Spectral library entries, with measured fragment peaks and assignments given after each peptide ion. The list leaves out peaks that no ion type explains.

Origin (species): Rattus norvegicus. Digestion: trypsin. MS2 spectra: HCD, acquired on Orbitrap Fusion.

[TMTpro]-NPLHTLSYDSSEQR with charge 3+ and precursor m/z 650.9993
136.076 4.7% = Imm-Y
158.092 5.3% = y1-NH3
175.119 14.5% = y1
187.144 5.1% = int(TL-CO)
215.139 2.0% = int(TL)
221.103 6.2% = int(HT-H2O)
239.114 7.4% = int(HT)
286.151 5.4% = y2-NH3
303.177 21.9% = y2
305.214 10.1% = cleaved tag
383.730 6.9% = b4^2
391.262 5.5% = a1
419.257 100.0% = b1
425.248 9.7% = b5-H2O^2
434.254 5.4% = b5^2
516.310 19.4% = b2
519.252 2.7% = y4
588.272 2.6% = y5-H2O
589.255 2.1% = y5-NH3
601.399 19.8% = a3
606.284 31.7% = y5
629.394 54.2% = b3
652.796 2.1% = y11-H2O^2
653.298 2.5% = y11-H2O^2 iso1
721.311 6.5% = y6
884.374 5.6% = y7
971.405 15.4% = y8
1084.490 7.4% = y9
1185.537 7.2% = y10
1186.540 7.3% = y10 iso1
1322.593 2.5% = y11
1323.596 2.8% = y11 iso1
Match confidence: secure, 99%

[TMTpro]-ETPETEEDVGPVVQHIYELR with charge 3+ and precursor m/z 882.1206
155.081 19.4% = int(GP)
169.133 26.3% = int(PV-CO)
175.119 26.6% = y1
197.128 16.0% = int(PV)
203.103 7.4% = int(ET-CO)
213.087 9.8% = int(ET-H2O)
223.155 7.1% = int(HI-CO)
227.102 12.4% = int(PE)
231.097 16.9% = int(ET)
251.150 6.4% = int(HI)
254.150 15.0% = int(VGP)
271.176 6.5% = y2-NH3
288.203 54.6% = y2
305.214 10.0% = cleaved tag
310.139 17.6% = int(TPE-H2O)
328.150 6.5% = int(TPE)
360.140 4.8% = int(ETE)
365.193 7.1% = int(VQH)
379.209 5.4% = int(QHI)
406.262 11.4% = a1
415.729 4.8% = y6^2
417.245 6.9% = y3
434.257 80.2% = b1
475.167 8.0% = int(TEED)
507.310 10.3% = a2
517.294 13.2% = b2-H2O
535.304 100.0% = b2
580.309 27.8% = y4
693.393 21.8% = y5
701.262 8.3% = int(PETEED)
733.407 8.7% = a4
761.400 56.6% = b4
830.452 40.8% = y6
844.437 17.2% = b5-H2O
862.447 15.8% = b5
940.501 5.9% = y7-H2O
941.483 7.8% = y7-NH3
958.510 26.5% = y7
991.490 9.6% = b6
1057.578 23.2% = y8
1120.533 5.3% = b7
1156.649 6.3% = y9
1235.559 26.7% = b8
1253.699 20.3% = y10
1254.702 25.1% = y10 iso1
1310.720 28.3% = y11
1311.724 29.6% = y11 iso1
1391.651 5.4% = b10
1409.789 6.5% = y12
Match confidence: secure, 99%

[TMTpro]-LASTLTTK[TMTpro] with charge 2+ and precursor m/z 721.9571
305.214 62.1% = cleaved tag
390.303 47.2% = a1
418.298 100.0% = b1
451.320 59.4% = y1
489.335 51.1% = b2
548.373 7.1% = a3
552.368 38.8% = y2
558.358 6.9% = b3-H2O
576.367 30.6% = b3
653.415 42.9% = y3
659.404 23.1% = b4-H2O
677.415 33.9% = b4
762.505 7.7% = a5
766.498 15.6% = y4
772.488 14.8% = b5-H2O
790.499 27.8% = b5
867.545 9.2% = y5
873.537 10.6% = b6-H2O
891.546 13.1% = b6
954.579 14.8% = y6
974.584 6.3% = b7-H2O
1025.615 15.4% = y7
Match confidence: secure, 99%

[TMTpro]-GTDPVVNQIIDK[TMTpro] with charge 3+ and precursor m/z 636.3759
305.214 28.2% = cleaved tag
342.177 7.4% = int(VNQ)
362.236 3.4% = b1
451.320 56.9% = y1
463.282 7.0% = b2
566.346 34.4% = y2
578.310 100.0% = b3
675.363 19.1% = b4
679.431 38.4% = y3
746.438 13.9% = a5
774.431 54.2% = b5
792.513 5.7% = y4
873.498 12.4% = b6
Match confidence: secure, 99%

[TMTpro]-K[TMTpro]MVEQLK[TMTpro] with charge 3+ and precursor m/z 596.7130
305.214 53.2% = cleaved tag
369.262 26.3% = b1^2
434.782 24.5% = b2^2
451.320 100.0% = y1
484.318 9.5% = b3^2
548.838 17.0% = b4^2
564.404 29.4% = y2
612.867 22.5% = b5^2
669.409 7.5% = b6^2
675.437 10.2% = y3-NH3
692.464 14.3% = y3
737.518 11.5% = b1
821.504 16.0% = y4
1051.614 12.5% = y6
1096.670 6.7% = b4
Match confidence: secure, 99%